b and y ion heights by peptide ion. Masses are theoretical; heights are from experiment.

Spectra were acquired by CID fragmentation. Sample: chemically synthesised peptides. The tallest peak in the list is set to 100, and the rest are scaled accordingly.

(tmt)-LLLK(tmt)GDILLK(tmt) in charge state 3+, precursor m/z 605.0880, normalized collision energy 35
549.868 Th / 100 "b6++"
715.528 Th / 43 "y4"
736.005 Th / 24 "y9++"
662.952 Th / 19 "b8++"
830.555 Th / 18 "y5"
376.276 Th / 17 "y1"
489.360 Th / 12 "y2"
679.463 Th / 12 "y8++"
463.844 Th / 11 "b4++"
622.921 Th / 9 "y7++"
719.494 Th / 8 "b9++"
343.254 Th / 7 "b1"
456.338 Th / 6 "b2"
569.422 Th / 6 "b3"
887.576 Th / 6 "y6"
492.355 Th / 4 "b5++"
1098.729 Th / 1 "b6"

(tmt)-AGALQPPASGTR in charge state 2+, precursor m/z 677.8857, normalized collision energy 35
685.363 Th / 100 "y7"
542.350 Th / 62 "b4"
429.266 Th / 55 "b3"
670.409 Th / 43 "b5"
1054.564 Th / 30 "y11"
926.505 Th / 23 "y9"
813.421 Th / 22 "y8"
358.229 Th / 18 "b2"
301.207 Th / 16 "b1"
588.310 Th / 8 "y6"
997.543 Th / 8 "y10"
935.551 Th / 7 "b8"
1180.652 Th / 7 "b11"
420.220 Th / 4 "y4"
1022.583 Th / 4 "b9"
491.257 Th / 3 "y5"
767.461 Th / 3 "b6"
333.188 Th / 2 "y3"
1079.605 Th / 2 "b10"

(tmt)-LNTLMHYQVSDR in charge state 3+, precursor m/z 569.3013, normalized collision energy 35
767.368 Th / 100 "y6"
802.469 Th / 97 "b5"
766.392 Th / 91 "b11++"
452.717 Th / 63 "y7++"
671.429 Th / 51 "b4"
604.305 Th / 48 "y5"
470.268 Th / 45 "b6++"
615.829 Th / 42 "b8++"
558.345 Th / 39 "b3"
665.363 Th / 24 "b9++"
476.246 Th / 22 "y4"
904.427 Th / 22 "y7"
518.237 Th / 18 "y8++"
551.799 Th / 18 "b7++"
682.325 Th / 15 "y11++"
175.119 Th / 13 "y1"
377.178 Th / 13 "y3"
939.528 Th / 9 "b6"
457.297 Th / 7 "b2"
625.303 Th / 6 "y10++"
708.879 Th / 6 "b10++"
1035.468 Th / 6 "y8"
343.254 Th / 4 "b1"
384.188 Th / 3 "y6++"
1102.592 Th / 3 "b7"
574.779 Th / 1 "y9++"

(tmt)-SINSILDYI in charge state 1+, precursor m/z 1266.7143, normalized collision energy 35
972.556 Th / 100 "b7"
744.445 Th / 38 "b5"
857.529 Th / 27 "b6"
631.361 Th / 25 "b4"
1135.620 Th / 21 "b8"
544.329 Th / 17 "b3"
430.286 Th / 9 "b2"

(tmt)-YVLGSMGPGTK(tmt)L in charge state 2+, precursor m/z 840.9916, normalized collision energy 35
775.444 Th / 100 "b11++"
801.503 Th / 64 "y6"
1076.597 Th / 52 "y9"
492.302 Th / 45 "b2"
393.234 Th / 36 "b1"
744.482 Th / 36 "y5"
1189.681 Th / 36 "y10"
605.386 Th / 35 "b3"
662.407 Th / 27 "b4"
937.501 Th / 25 "b7"
749.440 Th / 24 "b5"
880.480 Th / 22 "b6"
1288.750 Th / 20 "y11"
932.544 Th / 19 "y7"
1019.576 Th / 16 "y8"
489.360 Th / 10 "y2"
644.878 Th / 9 "y11++"
647.429 Th / 8 "y4"
1192.623 Th / 6 "b10"
590.407 Th / 5 "y3"
1091.576 Th / 3 "b9"
595.344 Th / 2 "y10++"
510.291 Th / 1 "y8++"
538.802 Th / 1 "y9++"
1034.554 Th / 1 "b8"

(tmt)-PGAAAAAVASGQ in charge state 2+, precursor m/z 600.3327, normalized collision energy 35
838.498 Th / 100 "b8"
455.282 Th / 71 "b3"
909.536 Th / 62 "b9"
362.167 Th / 46 "y4"
739.430 Th / 42 "b7"
1053.589 Th / 36 "b11"
996.568 Th / 33 "b10"
291.130 Th / 23 "y3"
461.235 Th / 22 "y5"
526.319 Th / 20 "b4"
668.393 Th / 13 "b6"
532.273 Th / 12 "y6"
204.098 Th / 9 "y2"
327.223 Th / 4 "b1"
674.347 Th / 4 "y8"
745.384 Th / 4 "y9"
384.244 Th / 2 "b2"
816.421 Th / 1 "y10"

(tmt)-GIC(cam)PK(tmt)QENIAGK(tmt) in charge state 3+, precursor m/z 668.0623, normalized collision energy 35
636.363 Th / 100 "b7++"
693.384 Th / 87 "b8++"
504.334 Th / 67 "y3"
749.926 Th / 62 "b9++"
721.940 Th / 59 "y9++"
801.956 Th / 53 "y10++"
731.461 Th / 44 "y5"
571.841 Th / 40 "b6++"
785.445 Th / 37 "b10++"
433.297 Th / 33 "y2"
617.418 Th / 27 "y4"
507.812 Th / 25 "b5++"
494.785 Th / 22 "y7++"
560.306 Th / 21 "b3"
400.276 Th / 18 "b2"
376.276 Th / 17 "y1"
860.504 Th / 17 "y6"
858.498 Th / 15 "y11++"
287.192 Th / 12 "b1"
813.956 Th / 10 "b11++"
988.562 Th / 7 "y7"
430.756 Th / 2 "y6++"
657.359 Th / 2 "b4"
366.234 Th / 1 "y5++"
1271.718 Th / 1 "b7"

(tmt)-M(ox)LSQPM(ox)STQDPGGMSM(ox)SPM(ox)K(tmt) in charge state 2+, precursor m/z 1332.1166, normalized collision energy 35
1283.599 Th / 100 "y10"
1380.634 Th / 68 "b10"
705.380 Th / 15 "b4"
1265.607 Th / 7 "b9"
1958.853 Th / 7 "y16"
1137.548 Th / 5 "b8"
620.364 Th / 4 "y3"
1186.547 Th / 4 "y9"
1398.626 Th / 4 "y11"
642.303 Th / 3 "y10++"
707.396 Th / 3 "y4"
941.463 Th / 3 "y6"
949.468 Th / 3 "b6"
1072.504 Th / 3 "y7"
1722.770 Th / 3 "b14"
577.322 Th / 2 "b3"
1036.500 Th / 2 "b7"
1129.525 Th / 2 "y8"
1534.708 Th / 2 "b12"
1627.733 Th / 2 "y13"
1714.765 Th / 2 "y14"
490.290 Th / 1 "b2"
979.930 Th / 1 "y16++"
1526.685 Th / 1 "y12"
1956.837 Th / 1 "b16"

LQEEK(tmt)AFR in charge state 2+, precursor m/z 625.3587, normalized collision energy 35
375.745 Th / 100 "y4++"
440.266 Th / 60 "y5++"
1075.599 Th / 46 "b7"
568.817 Th / 43 "y7++"
504.787 Th / 26 "y6++"
857.493 Th / 21 "b5"
1008.568 Th / 21 "y6"
928.530 Th / 19 "b6"
538.303 Th / 16 "b7++"
393.224 Th / 10 "y3"
750.482 Th / 10 "y4"
242.150 Th / 9 "b2"
464.769 Th / 8 "b6++"
500.235 Th / 8 "b4"
879.525 Th / 7 "y5"
322.187 Th / 5 "y2"
429.250 Th / 5 "b5++"
371.193 Th / 4 "b3"
175.119 Th / 1 "y1"

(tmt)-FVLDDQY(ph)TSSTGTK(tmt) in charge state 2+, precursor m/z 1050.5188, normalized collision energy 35
947.504 Th / 100 "b6"
704.418 Th / 63 "b4"
819.445 Th / 59 "b5"
862.403 Th / 34 "y13++"
376.276 Th / 28 "y1"
476.307 Th / 21 "b2"
1396.620 Th / 21 "y10"
722.425 Th / 18 "y5"
589.391 Th / 16 "b3"
377.239 Th / 15 "b1"
1378.613 Th / 13 "b9"
534.345 Th / 12 "y3"
1511.646 Th / 11 "y11"
809.457 Th / 10 "y6"
1153.534 Th / 9 "y8"
635.393 Th / 8 "y4"
910.504 Th / 8 "y7"
1624.730 Th / 8 "y12"
1724.762 Th / 8 "b13"
477.323 Th / 7 "y2"
1190.533 Th / 6 "b7"
1281.593 Th / 5 "y9"
756.327 Th / 4 "y11++"
812.869 Th / 3 "y12++"
1291.581 Th / 3 "b8"
1723.799 Th / 3 "y13"
1465.645 Th / 2 "b10"
641.300 Th / 1 "y9++"
1566.693 Th / 1 "b11"
1623.714 Th / 1 "b12"

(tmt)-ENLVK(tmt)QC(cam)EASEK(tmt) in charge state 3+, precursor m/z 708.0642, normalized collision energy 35
586.340 Th / 100 "b3"
882.490 Th / 89 "y11++"
663.387 Th / 75 "y4"
730.403 Th / 75 "b8++"
685.408 Th / 71 "b4"
873.958 Th / 68 "b11++"
719.392 Th / 54 "y8++"
665.881 Th / 50 "b7++"
376.276 Th / 46 "y1"
521.837 Th / 46 "b5++"
592.350 Th / 46 "y3"
825.468 Th / 39 "y10++"
765.921 Th / 36 "b9++"
768.926 Th / 36 "y9++"
359.213 Th / 32 "b1"
952.461 Th / 32 "y6"
809.437 Th / 29 "b10++"
792.430 Th / 25 "y5"
473.256 Th / 21 "b2"
505.318 Th / 21 "y2"
1080.519 Th / 11 "y7"
1042.666 Th / 7 "b5"
332.197 Th / 4 "y4++"
1330.755 Th / 4 "b7"

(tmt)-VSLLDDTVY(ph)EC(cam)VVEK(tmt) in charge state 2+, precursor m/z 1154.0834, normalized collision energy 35
757.466 Th / 100 "b5"
872.493 Th / 80 "b6"
1435.674 Th / 69 "y9"
1550.701 Th / 36 "y10"
1072.609 Th / 30 "b8"
642.439 Th / 28 "b4"
1235.558 Th / 26 "y7"
376.276 Th / 25 "y1"
863.486 Th / 25 "y5"
604.387 Th / 24 "y3"
505.318 Th / 21 "y2"
529.355 Th / 18 "b3"
992.528 Th / 18 "y6"
989.968 Th / 16 "y14++"
889.910 Th / 14 "y12++"
1665.728 Th / 14 "y11"
1931.891 Th / 13 "b14"
973.540 Th / 12 "b7"
1334.626 Th / 10 "y8"
1802.849 Th / 10 "b13"
1778.812 Th / 9 "y12"
1978.928 Th / 9 "y14"
416.271 Th / 8 "b2"
1444.681 Th / 7 "b10"
618.283 Th / 6 "y7++"
667.817 Th / 6 "y8++"
703.455 Th / 6 "y4"
1703.780 Th / 6 "b12"
775.854 Th / 4 "y10++"
329.239 Th / 3 "b1"
1315.638 Th / 3 "b9"
1604.712 Th / 3 "b11"
718.341 Th / 2 "y9++"